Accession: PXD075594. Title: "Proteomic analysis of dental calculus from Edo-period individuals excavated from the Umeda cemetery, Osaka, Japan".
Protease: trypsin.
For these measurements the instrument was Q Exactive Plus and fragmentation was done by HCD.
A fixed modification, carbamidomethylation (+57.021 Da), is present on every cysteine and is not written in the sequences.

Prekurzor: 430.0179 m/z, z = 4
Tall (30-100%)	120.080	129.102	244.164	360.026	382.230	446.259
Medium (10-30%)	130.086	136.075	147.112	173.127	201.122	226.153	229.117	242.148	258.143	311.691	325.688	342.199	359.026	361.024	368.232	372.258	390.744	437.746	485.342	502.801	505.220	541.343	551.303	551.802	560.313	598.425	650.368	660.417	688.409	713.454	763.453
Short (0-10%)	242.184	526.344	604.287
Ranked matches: {"KRHEVLQLDLLKPK": 0.99}
PTMs: none | Elemental formula: C78H137N23O20 | Calculated monoisotopic mass: 1716.0410 Da | Matched intensity: 66% | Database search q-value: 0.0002 | Observed mass: 1716.042 Da | Order not fixed by the main ion series: K1-E4
Matched peaks: 129.102 y1-H2O; 244.164 y2; 446.259 b7++; 382.230 b6++; 147.112 y1; 226.153 y2-H2O; 437.746 b7-NH3++; 372.258 y3; 560.313 b9++; 485.342 y4; 130.086 y1-NH3; 201.122 internal EV-CO; 229.117 internal EV; 598.425 y5; 325.688 b5++; 502.801 b8++; 650.368 b5; 763.453 b6; 242.148 internal LQ; 551.802 b9-NH3++; 713.454 y6; 551.303 b4; 342.199 internal EVL; 242.184 internal LK